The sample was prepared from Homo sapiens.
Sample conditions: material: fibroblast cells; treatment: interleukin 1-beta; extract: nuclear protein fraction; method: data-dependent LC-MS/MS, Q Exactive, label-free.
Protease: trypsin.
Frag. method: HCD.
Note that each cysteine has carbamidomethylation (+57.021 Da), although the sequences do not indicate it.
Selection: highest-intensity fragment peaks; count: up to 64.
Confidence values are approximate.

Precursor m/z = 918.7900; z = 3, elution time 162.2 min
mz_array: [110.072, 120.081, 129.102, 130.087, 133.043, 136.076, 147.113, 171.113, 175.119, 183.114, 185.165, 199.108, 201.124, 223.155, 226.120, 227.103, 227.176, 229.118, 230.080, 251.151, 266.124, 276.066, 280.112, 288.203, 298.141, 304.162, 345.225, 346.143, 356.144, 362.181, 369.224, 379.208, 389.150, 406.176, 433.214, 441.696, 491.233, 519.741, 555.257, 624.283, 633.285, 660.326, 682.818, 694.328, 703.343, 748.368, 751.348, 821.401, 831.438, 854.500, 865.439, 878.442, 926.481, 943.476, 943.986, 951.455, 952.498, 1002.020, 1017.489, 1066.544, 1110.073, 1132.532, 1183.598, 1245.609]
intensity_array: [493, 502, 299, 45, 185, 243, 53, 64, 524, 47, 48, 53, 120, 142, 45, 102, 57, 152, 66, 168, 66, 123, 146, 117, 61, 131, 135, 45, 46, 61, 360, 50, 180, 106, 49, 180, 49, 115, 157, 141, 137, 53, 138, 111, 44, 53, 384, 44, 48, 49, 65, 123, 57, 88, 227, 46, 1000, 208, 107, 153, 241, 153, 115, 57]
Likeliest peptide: IDCFSEVPTSVFGEKLREQVEER
P(correct): 0.90
PTMs: only the fixed ones; Theoretical neutral mass: 2753.3330 Da; Precursor error: +5.5 ppm; Bonds covered: 9 of 22; From protein: Nucleolar protein 56 (NOP56, O00567); Protein positions: 382-404; Organism: Homo sapiens; Neutral mass: 2753.348 Da; Residues the ladder does not order: I1-D2, P8-E18, Q19-E21
Peak identities: 175.119 = y1 +R | 304.162 = y2 +E | 660.326 = y5 +QVE | 952.498 = y16^2 | 1002.020 = y17^2 +V | 1066.544 = y18^2 +E | 1110.073 = y19^2 +S | 1183.598 = y20^2 +F | 229.118 = b2 +ID | 389.150 = b3 +C | 943.986 = y16-NH3^2 | 201.124 = a2 | 120.081 = immonium F | 133.043 = immonium C(cam)